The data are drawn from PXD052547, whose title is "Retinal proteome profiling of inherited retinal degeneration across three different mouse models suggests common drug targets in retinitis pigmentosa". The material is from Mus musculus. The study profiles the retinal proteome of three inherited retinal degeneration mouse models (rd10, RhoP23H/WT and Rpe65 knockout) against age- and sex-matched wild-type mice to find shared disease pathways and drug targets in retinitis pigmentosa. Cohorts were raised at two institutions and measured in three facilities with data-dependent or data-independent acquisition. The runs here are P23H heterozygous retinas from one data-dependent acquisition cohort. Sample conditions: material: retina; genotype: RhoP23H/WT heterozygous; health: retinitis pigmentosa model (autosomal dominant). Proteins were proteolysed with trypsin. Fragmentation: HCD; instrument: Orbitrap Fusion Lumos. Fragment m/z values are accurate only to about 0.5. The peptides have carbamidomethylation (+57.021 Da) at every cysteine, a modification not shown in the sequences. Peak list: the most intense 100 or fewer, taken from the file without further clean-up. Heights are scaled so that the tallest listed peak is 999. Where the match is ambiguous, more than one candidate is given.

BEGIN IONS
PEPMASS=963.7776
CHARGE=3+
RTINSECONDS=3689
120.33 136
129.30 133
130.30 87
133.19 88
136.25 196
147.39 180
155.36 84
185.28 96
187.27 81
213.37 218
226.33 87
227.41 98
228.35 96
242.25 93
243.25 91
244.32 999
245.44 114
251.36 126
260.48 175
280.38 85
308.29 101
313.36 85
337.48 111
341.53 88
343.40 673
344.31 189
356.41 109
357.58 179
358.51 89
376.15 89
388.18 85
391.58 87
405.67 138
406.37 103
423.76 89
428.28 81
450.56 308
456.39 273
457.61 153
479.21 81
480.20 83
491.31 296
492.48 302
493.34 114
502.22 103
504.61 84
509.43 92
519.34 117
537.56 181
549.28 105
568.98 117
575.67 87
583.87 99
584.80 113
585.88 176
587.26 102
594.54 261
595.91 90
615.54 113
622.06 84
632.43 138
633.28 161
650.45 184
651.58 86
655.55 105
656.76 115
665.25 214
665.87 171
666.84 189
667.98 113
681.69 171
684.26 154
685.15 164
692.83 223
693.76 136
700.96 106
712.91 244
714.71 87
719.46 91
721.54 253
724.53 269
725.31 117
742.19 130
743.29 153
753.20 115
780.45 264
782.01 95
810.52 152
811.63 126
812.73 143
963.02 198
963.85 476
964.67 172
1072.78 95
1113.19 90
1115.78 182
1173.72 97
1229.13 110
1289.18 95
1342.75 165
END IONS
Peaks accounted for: 120.33 -> imm F, 129.30 -> y1-H2O, 136.25 -> imm Y, 147.39 -> y1, 260.48 -> y2, 337.48 -> b3, 450.56 -> b4, 537.56 -> y4 or b5, 594.54 -> y5, 721.54 -> y13++, 724.53 -> b12++, 753.20 -> b13++, 780.45 -> y7, 810.52 -> b7, 1072.78 -> y9, 1173.72 -> y10
Sequence: KAHLSICFPDYDGPNTYEDAGNYIK at M+1
Chance of being right: 80%
Other possibilities: KAHLSICFPDYDGPN[+0.9840]TYEDAGNYIK - 5%; another sequence or form - 15%
Deamidation and a 13C precursor both add about 1 Da.
Species: Mus musculus; Observed mass: 2888.311 Da (M+1 peak)